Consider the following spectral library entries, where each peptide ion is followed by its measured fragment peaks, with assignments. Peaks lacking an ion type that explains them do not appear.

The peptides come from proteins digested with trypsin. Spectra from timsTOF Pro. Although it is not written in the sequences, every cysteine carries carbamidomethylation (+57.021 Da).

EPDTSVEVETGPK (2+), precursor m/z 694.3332
759.387 : 100 [y(7)]
945.486 : 49 [y(9)]
858.458 : 48 [y(8)]
630.346 : 28 [y(6)]
629.811 : 26 [y(12)++]
531.278 : 21 [y(5)]
1161.552 : 17 [y(11)]
425.166 : 13 [b(4)-H2O]
1046.536 : 11 [y(10)]
741.372 : 6 [y(7)-H2O]
927.477 : 5 [y(9)-H2O]
Conf.: 99%